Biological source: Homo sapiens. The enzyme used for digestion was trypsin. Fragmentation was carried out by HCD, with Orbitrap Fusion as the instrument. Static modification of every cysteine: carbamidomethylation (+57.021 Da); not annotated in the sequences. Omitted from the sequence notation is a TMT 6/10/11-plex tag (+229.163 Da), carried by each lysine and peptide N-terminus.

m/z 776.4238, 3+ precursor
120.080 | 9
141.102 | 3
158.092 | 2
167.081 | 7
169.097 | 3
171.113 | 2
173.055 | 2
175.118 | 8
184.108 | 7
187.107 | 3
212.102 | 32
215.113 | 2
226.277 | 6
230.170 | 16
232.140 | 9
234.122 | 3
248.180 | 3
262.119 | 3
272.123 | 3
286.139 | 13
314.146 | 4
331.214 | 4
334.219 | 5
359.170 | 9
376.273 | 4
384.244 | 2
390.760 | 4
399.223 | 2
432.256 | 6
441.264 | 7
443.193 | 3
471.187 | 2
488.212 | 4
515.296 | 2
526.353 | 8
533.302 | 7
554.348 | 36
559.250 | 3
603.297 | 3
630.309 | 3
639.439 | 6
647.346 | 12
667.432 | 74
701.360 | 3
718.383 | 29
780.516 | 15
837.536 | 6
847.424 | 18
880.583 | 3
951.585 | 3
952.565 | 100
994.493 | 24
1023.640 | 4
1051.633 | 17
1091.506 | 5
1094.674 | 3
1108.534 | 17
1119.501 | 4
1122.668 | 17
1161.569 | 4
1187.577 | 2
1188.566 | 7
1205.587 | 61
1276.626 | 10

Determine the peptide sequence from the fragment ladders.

Charge 3+ and m/z 776.4238 put the neutral mass of the precursor at 2326.250 Da.

From a start of water plus a proton (19.018), the y ions read from the C-terminal end:
y1 175.118: +156.100 = R
y2 232.140: +57.022 = G
y4 432.256: +200.116 = a gap consistent with L/I + S, or T + V
y5 533.302: +101.046 = T
y6 647.346: +114.044 = N
y7 718.383: +71.037 = A
y8 847.424: +129.041 = E
y9 994.493: +147.069 = F
y10 1108.534: +114.041 = N
y11 1205.587: +97.053 = P
y12 1276.626: +71.039 = A
The last y ion falls 1050.63 short of MH+, which corresponds to a gap, not read here

b ladder, read from the N-terminal end, beginning with a proton (1.007):
b2 384.244: +383.237 = a gap consistent with G + P, after taking off the terminal +229.16
b3 441.264: +57.020 = G
b4 554.348: +113.084 = L/I
b5 667.432: +113.084 = L/I
b6 780.516: +113.084 = L/I
b7 837.536: +57.020 = G
b8 952.565: +115.029 = D
b9 1051.633: +99.068 = V
b10 1122.668: +71.035 = A

So far the sequence reads <gap 383.237>GLLLGDVAPNFEANT<gap 200.116>GR, with masses in place of the unread parts. Each L may be isoleucine.

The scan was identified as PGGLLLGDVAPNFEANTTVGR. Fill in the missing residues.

383.237 = [TMT6plex]-PG (calculated 383.237)
200.116 = TV (calculated 200.116)
Its calculated mass is 2326.248 Da, and the precursor gives 2326.250.

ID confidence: 99%
Explained peaks:
- imm(F), 120.080
- internal-AP-CO, 141.102
- y1-NH3, 158.092
- internal-AP, 169.097
- internal-GL, 171.113
- internal-GD, 173.055
- y1, 175.118
- internal-PN-CO, 184.108
- internal-PN, 212.102
- y2-NH3, 215.113
- whole tag, 230.170
- y2, 232.140
- internal-NF-CO, 234.122
- internal-NF, 262.119
- internal-GDV, 272.123
- internal-LGD, 286.139
- internal-PNF, 359.170
- b2, 384.244
- internal-LLGD, 399.223
- y4, 432.256
- b3, 441.264
- internal-PNFE, 488.212
- y5-H2O, 515.296
- a4, 526.353
- y5, 533.302
- b4, 554.348
- internal-PNFEA, 559.250
- y11++, 603.297
- a5, 639.439
- y6, 647.346
- b5, 667.432
- y7-NH3, 701.360
- y7, 718.383
- b6, 780.516
- b7, 837.536
- y8, 847.424
- b8, 952.565
- y9, 994.493
- a9, 1023.640
- b9, 1051.633
- y10-NH3, 1091.506
- a10, 1094.674
- y10, 1108.534
- b10, 1122.668
- y11-H2O, 1187.577
- y11-NH3, 1188.566
- y11, 1205.587
- y12, 1276.626